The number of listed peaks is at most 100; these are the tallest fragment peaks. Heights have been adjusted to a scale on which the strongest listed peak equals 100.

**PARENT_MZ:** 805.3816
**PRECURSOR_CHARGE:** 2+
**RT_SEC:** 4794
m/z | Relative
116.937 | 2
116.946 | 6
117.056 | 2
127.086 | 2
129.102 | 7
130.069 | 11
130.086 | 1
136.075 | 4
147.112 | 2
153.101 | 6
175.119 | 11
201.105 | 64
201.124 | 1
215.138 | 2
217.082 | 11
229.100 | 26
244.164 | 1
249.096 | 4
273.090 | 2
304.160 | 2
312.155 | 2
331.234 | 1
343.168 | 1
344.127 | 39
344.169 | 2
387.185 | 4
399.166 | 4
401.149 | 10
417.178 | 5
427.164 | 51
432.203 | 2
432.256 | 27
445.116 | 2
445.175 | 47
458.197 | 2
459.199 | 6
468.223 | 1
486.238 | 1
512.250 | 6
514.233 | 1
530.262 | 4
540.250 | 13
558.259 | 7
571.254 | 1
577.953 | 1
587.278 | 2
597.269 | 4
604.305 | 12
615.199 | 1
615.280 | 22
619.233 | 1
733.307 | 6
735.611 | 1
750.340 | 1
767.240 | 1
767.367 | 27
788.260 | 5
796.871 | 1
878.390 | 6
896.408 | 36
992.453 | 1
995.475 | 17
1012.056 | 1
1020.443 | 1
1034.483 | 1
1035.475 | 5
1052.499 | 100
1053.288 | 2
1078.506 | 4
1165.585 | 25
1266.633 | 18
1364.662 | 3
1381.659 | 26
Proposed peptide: (+26.02)-AMDTLGVEYGDKER, probability 0.90
Explained intensity: 83% | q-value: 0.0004 | Species: Mus musculus | Measured neutral mass: 1608.749 Da
Fragment ions: y1 175.119 | y2 304.160 | y3 432.256 | y5 604.305 | y6 767.367 | y7 896.408 | y8 995.475 | y9 1052.499 | y10 1165.585 | y11 1266.633 | y12 1381.659 | b2 229.100 | b3 344.127 | b4 445.175 | b5 558.259 | b6 615.280 | y5-NH3 587.278 | y6-NH3 750.340 | y9-H2O 1034.483 | y9-NH3 1035.475 | b4-H2O 427.164 | b5-H2O 540.250 | b6-H2O 597.269 | a2 201.105 | a4 417.178 | a5 530.262 | parent-NH3++ 796.871 | int. TL 215.138 | int. DT 217.082 | int. DTLG 387.185 | imm(Y) 136.075

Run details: The sample originates from Mus musculus. Conditions of this sample: material: whole brain lysate immunoprecipitate; treatment: anti-Gαo IP, GTPγS; dose: 100 µM nucleotide; extract: gel plug in-gel tryptic digest. Proteolytic enzyme: trypsin. MS/MS on Q Exactive Plus, fragmentation by HCD.